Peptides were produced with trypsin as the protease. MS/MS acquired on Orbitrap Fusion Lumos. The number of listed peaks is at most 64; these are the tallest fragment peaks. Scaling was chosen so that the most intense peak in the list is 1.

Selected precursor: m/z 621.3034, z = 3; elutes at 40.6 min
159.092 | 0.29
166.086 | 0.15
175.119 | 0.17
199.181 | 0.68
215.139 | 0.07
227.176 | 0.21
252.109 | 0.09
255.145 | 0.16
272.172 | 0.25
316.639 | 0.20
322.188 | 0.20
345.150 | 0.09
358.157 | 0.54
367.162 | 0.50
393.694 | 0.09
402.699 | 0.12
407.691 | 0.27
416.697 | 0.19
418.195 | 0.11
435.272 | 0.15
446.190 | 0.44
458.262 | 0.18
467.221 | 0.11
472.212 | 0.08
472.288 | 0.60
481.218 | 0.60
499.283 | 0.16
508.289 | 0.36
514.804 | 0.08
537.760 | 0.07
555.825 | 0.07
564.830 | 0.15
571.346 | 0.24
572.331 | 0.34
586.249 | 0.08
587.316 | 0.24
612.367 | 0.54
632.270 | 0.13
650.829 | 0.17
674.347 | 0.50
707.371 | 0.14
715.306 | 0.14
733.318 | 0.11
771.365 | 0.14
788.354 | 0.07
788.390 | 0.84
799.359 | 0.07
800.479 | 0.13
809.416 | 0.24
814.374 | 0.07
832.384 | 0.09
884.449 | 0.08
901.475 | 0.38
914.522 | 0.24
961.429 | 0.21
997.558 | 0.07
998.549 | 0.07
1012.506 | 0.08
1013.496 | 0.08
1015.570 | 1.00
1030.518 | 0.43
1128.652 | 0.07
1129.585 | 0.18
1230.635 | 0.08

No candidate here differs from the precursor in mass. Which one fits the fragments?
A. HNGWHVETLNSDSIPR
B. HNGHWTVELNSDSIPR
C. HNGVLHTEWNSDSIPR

Candidate B.

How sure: very strong
Assignments:
159.092 immonium W
175.119 y1
252.109 b2
255.145 y2-NH3
272.172 y2
316.639 b5 2+
358.157 b6-H2O 2+
367.162 b6 2+
407.691 b7-H2O 2+
416.697 b7 2+
418.195 a4
446.190 b4
472.212 b8-H2O 2+
472.288 y4
481.218 b8 2+
537.760 b9 2+
587.316 y5
632.270 b5
674.347 y6
715.306 b6-H2O
733.318 b6
771.365 y7-NH3
788.390 y7
814.374 b7-H2O
832.384 b7
884.449 y8-NH3
901.475 y8
961.429 b8
1012.506 y9-H2O
1013.496 y9-NH3
1030.518 y9
1129.585 y10
1230.635 y11